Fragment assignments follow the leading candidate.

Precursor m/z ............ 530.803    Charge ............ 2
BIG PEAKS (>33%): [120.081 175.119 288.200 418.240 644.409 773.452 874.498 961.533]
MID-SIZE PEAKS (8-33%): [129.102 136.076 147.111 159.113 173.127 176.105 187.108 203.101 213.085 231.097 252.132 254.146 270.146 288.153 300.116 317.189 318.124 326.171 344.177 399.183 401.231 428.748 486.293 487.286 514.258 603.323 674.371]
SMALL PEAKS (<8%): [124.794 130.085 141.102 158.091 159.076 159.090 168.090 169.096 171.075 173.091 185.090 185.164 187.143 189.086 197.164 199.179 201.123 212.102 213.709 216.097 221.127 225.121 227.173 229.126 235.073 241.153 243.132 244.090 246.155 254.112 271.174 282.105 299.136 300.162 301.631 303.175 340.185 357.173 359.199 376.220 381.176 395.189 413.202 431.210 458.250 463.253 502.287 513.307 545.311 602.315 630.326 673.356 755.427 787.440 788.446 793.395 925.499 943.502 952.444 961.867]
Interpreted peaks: 158.091 -> y1-NH3; 159.113 -> a2; 169.096 -> b2-H2O; 171.075 -> int(ST-H2O); 173.091 -> int(TA); 175.119 -> y1; 187.108 -> b2; 189.086 -> int(ST); 203.101 -> int(TE-CO); 213.085 -> int(TE-H2O); 225.121 -> int(EL-H2O); 229.126 -> y2-NH3; 231.097 -> int(TE); 243.132 -> int(EL); 246.155 -> y2; 270.146 -> b3-H2O; 288.153 -> b3; 300.162 -> y3-NH3; 317.189 -> y3; 399.183 -> b4-H2O; 418.240 -> y4; 428.748 -> y8-H2O^2+; 431.210 -> int(STEL); 513.307 -> y5-H2O; 644.409 -> y6; 773.452 -> y7; 874.498 -> y8; 961.533 -> y9
Top hit: VSTELITAAR (99%)
Theoretical neutral mass: 1059.5924 Da
Share of listed intensity explained: 53%
Measured neutral mass: 1059.591 Da

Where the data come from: Proteolysis: trypsin. The peptide ions were fragmented by HCD; the mass spectrometer was Q Exactive HF.